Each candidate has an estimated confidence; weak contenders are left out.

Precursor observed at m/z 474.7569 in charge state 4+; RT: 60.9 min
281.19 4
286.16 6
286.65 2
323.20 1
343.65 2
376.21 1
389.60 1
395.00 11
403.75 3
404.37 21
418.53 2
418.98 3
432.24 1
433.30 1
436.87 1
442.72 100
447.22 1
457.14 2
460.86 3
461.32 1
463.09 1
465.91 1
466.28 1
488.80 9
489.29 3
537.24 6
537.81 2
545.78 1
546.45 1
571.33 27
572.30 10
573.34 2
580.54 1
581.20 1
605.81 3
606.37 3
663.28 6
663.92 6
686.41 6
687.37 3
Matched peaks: y(4) at 571.33; y(4)++ at 286.16; y(5) at 686.41; y(7)++ at 460.86; b(6)++ at 488.80; b(8)++ at 605.81; b(9)+++ at 442.72; b(4)-H2O++ at 395.00; y(4) isotope at 572.30; y(5) isotope at 687.37
Peptide: [+304.2071]-TREDGLPHDPWLR [99%]
Chemical formula: C78[13C]7H131N23[15N]2O24
Intensity explained: 68%
Protein: N-acetyltransferase domain-containing protein (KY5_3304c, A0A291Q9M1)
Residues: 168-180
Precursor neutral mass: 1894.998 Da
Order not shown by the fragments: T1-L6, P7-H8, P10-R13

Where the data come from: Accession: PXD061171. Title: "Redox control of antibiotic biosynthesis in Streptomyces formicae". The specimen is from Streptomyces formicae. Experimental condition: material: whole-cell biomass; medium: SFM agar; time: 5 days growth. Protease for the digest: trypsin. Measured on Orbitrap Eclipse (CID). Fragment masses are of low resolution, good to about 0.5 m/z.